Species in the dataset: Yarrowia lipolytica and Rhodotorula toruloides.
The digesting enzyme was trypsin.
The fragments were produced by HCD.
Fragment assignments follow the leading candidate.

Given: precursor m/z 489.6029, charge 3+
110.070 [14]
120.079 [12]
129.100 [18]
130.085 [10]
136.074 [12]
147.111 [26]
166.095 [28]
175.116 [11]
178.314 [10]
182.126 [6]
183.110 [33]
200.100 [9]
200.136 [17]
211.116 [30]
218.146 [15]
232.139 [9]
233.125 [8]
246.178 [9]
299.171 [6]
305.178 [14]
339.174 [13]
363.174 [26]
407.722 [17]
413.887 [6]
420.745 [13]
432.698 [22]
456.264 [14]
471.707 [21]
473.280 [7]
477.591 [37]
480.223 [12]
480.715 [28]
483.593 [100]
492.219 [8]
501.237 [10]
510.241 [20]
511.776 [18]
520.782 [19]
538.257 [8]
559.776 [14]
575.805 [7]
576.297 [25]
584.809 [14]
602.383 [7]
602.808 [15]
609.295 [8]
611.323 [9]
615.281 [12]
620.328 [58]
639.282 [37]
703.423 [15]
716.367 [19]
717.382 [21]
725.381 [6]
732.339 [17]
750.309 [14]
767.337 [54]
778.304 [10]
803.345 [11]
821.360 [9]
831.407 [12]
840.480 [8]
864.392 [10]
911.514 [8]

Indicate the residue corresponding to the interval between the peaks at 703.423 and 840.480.
Delta = 137.057; match: histidine (H) (residue mass 137.059).

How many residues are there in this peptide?
14 residues in total.

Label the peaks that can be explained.
y1 = 147.111; y2 = 218.146; y6 = 602.383; y7 = 703.423; y8 = 840.480; y8++ = 420.745; y9 = 911.514; y9++ = 456.264; y10++ = 520.782; y11++ = 584.809; y12++ = 620.328; y12+++ = 413.887; b3 = 299.171; y1-H2O = 129.100; y1-NH3 = 130.085; y10-H2O++ = 511.776; y11-H2O++ = 575.805; y11-NH3++ = 576.297; y12-H2O++ = 611.323; b5-H2O = 538.257; b6-H2O = 609.295; b10-H2O++ = 510.241; b11-H2O++ = 559.776; a2 = 200.136; precursor-H2O+++ = 483.593; int AQ = 200.100; H immonium = 110.070

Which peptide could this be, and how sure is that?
{"QVAQEAHTTAVIAK": "99%"}